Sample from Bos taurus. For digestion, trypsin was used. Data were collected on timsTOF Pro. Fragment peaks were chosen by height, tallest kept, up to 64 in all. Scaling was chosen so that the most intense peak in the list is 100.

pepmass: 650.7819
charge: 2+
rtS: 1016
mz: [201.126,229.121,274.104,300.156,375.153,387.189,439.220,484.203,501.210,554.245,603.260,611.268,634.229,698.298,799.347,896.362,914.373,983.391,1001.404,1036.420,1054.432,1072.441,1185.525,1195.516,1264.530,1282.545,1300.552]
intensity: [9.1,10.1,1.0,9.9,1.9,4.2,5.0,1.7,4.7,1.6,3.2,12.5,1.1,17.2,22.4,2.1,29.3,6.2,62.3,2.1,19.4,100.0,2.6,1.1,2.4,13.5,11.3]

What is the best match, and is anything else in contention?
DIASDTSGDYEK (confidence 0.99)

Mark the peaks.
201.13 -> a2, 229.12 -> b2, 274.10 -> internal ASD, 300.16 -> b3, 375.15 -> internal ASDT, 387.19 -> b4, 439.22 -> y3, 484.20 -> b5-H2O, 501.21 -> y9^2+, 554.25 -> y4, 603.26 -> b6, 611.27 -> y5, 698.30 -> y6, 799.35 -> y7, 896.36 -> y8-H2O, 914.37 -> y8, 983.39 -> y9-H2O, 1001.40 -> y9, 1054.43 -> y10-H2O, 1072.44 -> y10, 1185.53 -> y11, 1300.55 -> precursor